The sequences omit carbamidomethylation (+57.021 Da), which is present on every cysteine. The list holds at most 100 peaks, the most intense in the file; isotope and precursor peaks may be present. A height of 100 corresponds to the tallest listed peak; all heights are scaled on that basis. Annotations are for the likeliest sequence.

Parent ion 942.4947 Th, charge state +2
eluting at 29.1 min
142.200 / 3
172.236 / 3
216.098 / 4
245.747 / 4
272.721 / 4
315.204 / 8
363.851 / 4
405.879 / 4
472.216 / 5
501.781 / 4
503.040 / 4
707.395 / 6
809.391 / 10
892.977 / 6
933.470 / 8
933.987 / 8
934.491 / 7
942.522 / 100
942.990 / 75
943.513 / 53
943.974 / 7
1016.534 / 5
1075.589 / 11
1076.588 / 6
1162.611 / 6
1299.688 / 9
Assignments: 315.204: y3; 707.395: y7; 1075.589: y11; 1162.611: y12; 1299.688: y13; 216.098: b2; 472.216: b4; 809.391: b7; 933.987: parent-NH3++; 934.491: parent-NH3++ iso1; 1076.588: y11 iso1
Best candidate: SQQQLHSPALSPAHSPAK
Probability: 90%
PTMs: none; Formula: C81H130N26O26; Theoretical neutral mass: 1882.9650 Da; Precursor error: +5.2 ppm; Share of listed intensity explained: 22%; Backbone bonds with an ion: 7 of 17; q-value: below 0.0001; Taxon: Mus musculus; Measured neutral mass: 1882.975 Da; Order taken from the database: S1-Q2, P8-S11, P12-S15, P16-K18

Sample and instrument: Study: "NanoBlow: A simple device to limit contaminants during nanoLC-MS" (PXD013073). Material from Mus musculus was analysed. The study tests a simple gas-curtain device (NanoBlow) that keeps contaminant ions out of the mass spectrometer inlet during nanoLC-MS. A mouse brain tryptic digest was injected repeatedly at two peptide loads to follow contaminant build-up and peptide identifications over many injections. Conditions of this sample: material: brain tryptic digest; dose: 100 ng peptide injected. The protein sample was treated with trypsin for digestion. Spectra were acquired by HCD fragmentation; the instrument was Q Exactive.